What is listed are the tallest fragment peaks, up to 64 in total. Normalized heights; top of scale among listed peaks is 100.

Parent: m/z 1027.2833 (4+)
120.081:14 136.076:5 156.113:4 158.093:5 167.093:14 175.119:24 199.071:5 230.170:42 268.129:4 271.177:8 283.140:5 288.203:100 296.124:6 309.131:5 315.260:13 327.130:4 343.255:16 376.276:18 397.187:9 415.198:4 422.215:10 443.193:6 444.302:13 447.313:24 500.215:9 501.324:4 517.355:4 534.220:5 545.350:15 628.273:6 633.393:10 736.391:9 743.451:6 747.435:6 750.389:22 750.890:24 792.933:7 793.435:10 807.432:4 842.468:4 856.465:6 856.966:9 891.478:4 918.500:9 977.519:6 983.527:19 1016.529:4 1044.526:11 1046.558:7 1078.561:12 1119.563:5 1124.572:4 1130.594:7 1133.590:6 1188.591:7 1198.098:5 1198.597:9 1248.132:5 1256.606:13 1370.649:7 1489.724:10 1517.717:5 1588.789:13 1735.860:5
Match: [+229.1629]-LTTPTYGDLNH[+57.0215]LVSATMSGVTTC[+57.0215]LRFPGQLNADLR
Estimated probability: 35%
Precursor neutral mass: 4105.104 Da
Matched peaks:
120.081 immonium F
136.076 immonium Y
158.093 y1-NH3
175.119 y1
230.170 tag ion
271.177 y2-NH3
283.140 int. PGQ
288.203 y2
309.131 int. NH[+57.0215]
315.260 a1
343.255 b1
422.215 int. LNH[+57.0215]
444.302 b2
517.355 a3
534.220 int. PTYGD
545.350 b3
743.451 b5
750.389 b11^2+
750.890 b11^2+ iso1
856.465 b13^2+
856.966 b13^2+ iso1
977.519 b16-NH3^2+
983.527 y9
1078.561 b8
1130.594 y10
1198.098 y22^2+
1198.597 y22^2+ iso1

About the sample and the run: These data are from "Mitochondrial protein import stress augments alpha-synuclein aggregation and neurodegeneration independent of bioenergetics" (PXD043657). The specimen is from Mus musculus. The sample: material: spinal cord, Triton X-100 insoluble fraction; extract: 0.5% Triton X-100 insoluble fraction. Enzymatic digestion was performed using trypsin. Run on Orbitrap Fusion Lumos.